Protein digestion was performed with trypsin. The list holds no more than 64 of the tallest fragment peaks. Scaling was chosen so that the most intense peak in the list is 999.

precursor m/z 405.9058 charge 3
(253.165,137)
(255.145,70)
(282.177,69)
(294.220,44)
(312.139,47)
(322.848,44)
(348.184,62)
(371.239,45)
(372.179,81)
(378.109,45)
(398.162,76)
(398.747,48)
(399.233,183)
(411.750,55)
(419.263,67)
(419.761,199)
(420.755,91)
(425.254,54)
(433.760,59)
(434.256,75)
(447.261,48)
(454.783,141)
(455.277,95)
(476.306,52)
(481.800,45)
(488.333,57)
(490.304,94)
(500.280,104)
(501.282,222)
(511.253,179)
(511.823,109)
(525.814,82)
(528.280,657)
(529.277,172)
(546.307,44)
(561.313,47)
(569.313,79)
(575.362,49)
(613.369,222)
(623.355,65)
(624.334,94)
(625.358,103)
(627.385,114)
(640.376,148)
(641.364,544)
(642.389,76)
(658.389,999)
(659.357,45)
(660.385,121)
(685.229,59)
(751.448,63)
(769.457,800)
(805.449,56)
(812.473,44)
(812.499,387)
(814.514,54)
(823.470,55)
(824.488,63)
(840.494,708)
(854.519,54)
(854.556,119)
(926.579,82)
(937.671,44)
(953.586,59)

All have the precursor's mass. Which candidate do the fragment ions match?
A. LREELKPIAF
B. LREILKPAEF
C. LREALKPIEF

A = LREELKPIAF. Ion matches (b and y): 9 for A, 2 for B and 2 for C.

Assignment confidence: very high, 99%
Peaks accounted for: 769.46 is b6 | 528.28 is b4 | 641.36 is b5 | 613.37 is a5 | 399.23 is b3 | 511.25 is b4-NH3 | 253.17 is b2-NH3 | 624.33 is b5-NH3 | 490.30 is b8++ | 525.81 is b9++ | 372.18 is internal EEL | 623.36 is b5-H2O | 751.45 is b6-H2O | 433.76 is b7++ | 575.36 is y5 | 447.26 is y4 | 371.24 is a3